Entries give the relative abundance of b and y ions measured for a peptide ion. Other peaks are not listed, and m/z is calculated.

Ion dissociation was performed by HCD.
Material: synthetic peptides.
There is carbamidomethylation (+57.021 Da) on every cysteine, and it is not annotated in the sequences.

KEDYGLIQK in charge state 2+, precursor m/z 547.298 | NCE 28
965.4938:999 (y8)
836.4512:789 (y7)
819.4247:662 (b7)
706.3406:578 (b6)
258.1448:484 (b2)
147.1128:389 (y1)
275.1714:379 (y2)
721.4243:379 (y6)
947.4833:315 (b8)
558.3610:231 (y5)
388.2554:210 (y3)
373.1718:200 (b3)
536.2351:74 (b4)
593.2566:74 (b5)
501.3395:42 (y4)
410.2160:21 (b7^2)
353.6740:11 (b6^2)

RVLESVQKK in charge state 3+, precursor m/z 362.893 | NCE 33
369.2609:999 (b3)
256.1768:769 (b2)
147.1128:599 (y1)
498.3035:529 (b4)
275.2078:470 (y2)
585.3355:390 (b5)
589.3668:230 (y5)
502.3347:150 (y4)
403.2664:140 (y3)
684.4039:90 (b6)

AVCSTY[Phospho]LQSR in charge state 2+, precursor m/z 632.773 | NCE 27
547.7205:999 (y8^2)
934.4030:380 (y7)
331.1435:230 (b3)
847.3710:190 (y6)
1094.4336:190 (y8)
171.1128:140 (b2)
746.3233:130 (y5)
503.2936:110 (y4)
262.1510:90 (y2)
390.2096:70 (y3)
597.2546:50 (y9^2)
424.1891:30 (y6^2)
175.1190:20 (y1)
418.1755:20 (b4)
467.7051:10 (y7^2)

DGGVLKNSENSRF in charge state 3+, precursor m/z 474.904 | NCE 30
523.2623:999 (y4)
547.7831:973 (y9^2)
166.0863:922 (y1)
853.3799:845 (y7)
230.0771:794 (b3)
491.2411:563 (y8^2)
625.8280:512 (y11^2)
173.0557:435 (b2)
739.3369:307 (y6)
329.1456:230 (b4)
409.2194:230 (y3)
652.3049:205 (y5)
654.3387:179 (y12^2)
981.4749:102 (y8)
597.3173:77 (y10^2)

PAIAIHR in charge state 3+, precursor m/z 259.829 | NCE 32
175.1190:999 (y1)
496.2990:779 (y4)
169.0972:599 (b2)
312.1779:480 (y2)
425.2619:220 (y3)
282.1812:190 (b3)
156.5926:60 (y2^2)
609.3831:40 (y5)
353.2183:30 (b4)

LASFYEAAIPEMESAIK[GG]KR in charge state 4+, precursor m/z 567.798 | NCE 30
651.8453:999 (y10^2)
434.8993:270 (y10^3)
538.7977:80 (y8^2)
603.3190:60 (y9^2)
708.3874:60 (y11^2)
782.3719:60 (b7)
853.4091:60 (b8)
816.5050:50 (y6)
1076.5881:40 (y8)
545.3518:30 (y3)
711.3348:30 (b6)
743.9059:30 (y12^2)
779.4245:30 (y13^2)
945.5476:30 (y7)
175.1190:20 (y1)
185.1284:20 (b2)
658.4359:20 (y4)
729.4730:20 (y5)
303.2139:10 (y2)
473.2774:10 (y7^2)
1205.6307:10 (y9)
1302.6835:10 (y10)

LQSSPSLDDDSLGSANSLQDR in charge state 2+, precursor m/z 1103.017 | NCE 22
895.4136:999 (y17^2)
982.4456:839 (y19^2)
947.4541:470 (y9)
938.9296:350 (y18^2)
1789.8198:300 (y17)
1492.6510:240 (y14)
1147.5702:190 (y11)
242.1499:180 (b2)
732.3635:170 (y6)
1258.5797:150 (b12)
418.2045:140 (y3)
803.4006:140 (y7)
1377.6240:140 (y13)
416.2140:130 (b4)
618.3206:130 (y5)
1058.4636:130 (b10)
1262.5972:130 (y12)
713.3828:120 (b7)
890.4326:120 (y8)
828.4098:110 (b8)
1060.5382:110 (y10)
175.1190:100 (y1)
290.1459:100 (y2)
1046.4749:90 (y20^2)
329.1819:70 (b3)
943.4367:70 (b9)
1963.8839:70 (y19)
1145.4957:60 (b11)
1605.7351:60 (y15)
531.2885:50 (y4)
1402.6333:50 (b14)
1587.7133:50 (b16)
1876.8519:50 (y18)
600.2988:40 (b6)
1315.6012:40 (b13)
1692.7671:40 (y16)
1787.8293:40 (b18)
1674.7454:30 (b17)
1915.8879:30 (b19)